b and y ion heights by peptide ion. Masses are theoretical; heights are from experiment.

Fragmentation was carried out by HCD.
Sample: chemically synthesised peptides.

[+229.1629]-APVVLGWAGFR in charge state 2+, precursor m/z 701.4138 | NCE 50
175.119 719 y_1
301.207 999 b_1
379.209 80 y_3
398.260 190 b_2
450.246 90 y_4
497.328 400 b_3
596.397 300 b_4
636.325 30 y_5
693.347 70 y_6
709.481 80 b_5
766.502 100 b_6
806.431 40 y_7
905.499 30 y_8
1004.568 20 y_9
1101.620 30 y_10

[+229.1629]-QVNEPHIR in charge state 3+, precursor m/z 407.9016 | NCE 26
175.119 110 y_1
213.135 82 y_3^2+
261.661 999 y_4^2+
288.203 164 y_2
358.229 397 b_1
425.262 329 y_3
457.297 329 b_2
467.751 41 b_6^2+
522.315 958 y_4
571.340 493 b_3
651.357 82 y_5
700.383 506 b_4
765.400 41 y_6

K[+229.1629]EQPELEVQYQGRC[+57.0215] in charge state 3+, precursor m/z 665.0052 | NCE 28
179.048 769 y_1
392.171 280 y_3
421.234 150 b_5^2+
477.777 220 b_6^2+
487.308 340 b_2
520.230 220 y_4
542.298 410 b_7^2+
591.832 150 b_8^2+
615.366 999 b_3
683.293 490 y_5
689.825 250 y_11^2+
811.352 500 y_6
841.462 190 b_5
907.984 230 b_13^2+
910.420 300 y_7
1039.463 170 y_8
1083.588 110 b_7
1152.547 170 y_9

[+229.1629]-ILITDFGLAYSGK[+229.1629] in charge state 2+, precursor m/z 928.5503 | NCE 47
343.254 999 b_1
376.276 120 y_1
433.297 150 y_2
456.338 639 b_2
520.329 160 y_3
569.422 160 b_3
670.470 40 b_4
683.393 80 y_4
754.430 60 y_5
785.497 160 b_5
867.514 10 y_6
924.535 20 y_7
932.565 30 b_6
989.587 60 b_7
1071.604 10 y_8
1102.671 10 b_8

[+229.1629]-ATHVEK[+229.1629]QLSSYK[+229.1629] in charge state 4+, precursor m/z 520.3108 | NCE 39
270.161 989 b_3^2+
301.207 150 b_1
319.695 250 b_4^2+
375.566 669 b_6^3+
376.276 709 y_1
384.216 380 b_5^2+
402.255 589 b_2
418.252 829 b_7^3+
455.947 100 b_8^3+
484.957 40 b_9^3+
513.968 20 b_10^3+
539.314 999 b_3
562.845 210 b_6^2+
626.371 410 y_3
626.874 140 b_7^2+
638.382 50 b_4
656.405 190 y_7^2+
683.416 40 b_8^2+
713.403 579 y_4
720.927 220 y_8^2+
726.932 30 b_9^2+
767.425 30 b_5
770.461 110 y_9^2+
826.487 110 y_5
954.546 30 y_6

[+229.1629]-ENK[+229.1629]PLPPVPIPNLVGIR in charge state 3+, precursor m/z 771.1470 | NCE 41
175.119 130 y_1
288.203 10 y_2
345.224 50 y_3
359.213 80 b_1
384.740 40 y_7^2+
415.760 480 b_3^2+
444.293 40 y_4
464.287 200 b_4^2+
473.256 90 b_2
520.829 999 b_5^2+
557.377 40 y_5
569.355 210 b_6^2+
617.882 30 b_7^2+
636.395 40 y_12^2+
667.416 120 b_8^2+
671.420 40 y_6
768.473 350 y_7
772.484 20 b_10^2+
830.514 120 b_3
881.557 30 y_8
927.566 60 b_4
978.609 490 y_9
1040.651 100 b_5
1077.678 60 y_10
1174.731 170 y_11
1271.783 200 y_12
1333.824 10 b_8
1384.867 10 y_13
1481.920 40 y_14

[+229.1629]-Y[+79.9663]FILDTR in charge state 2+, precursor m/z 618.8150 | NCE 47
175.119 330 y_1
276.167 999 y_2
391.194 20 y_3
473.200 270 b_1
504.278 10 y_4
620.268 170 b_2
733.352 70 b_3
846.436 10 b_4
961.463 20 b_5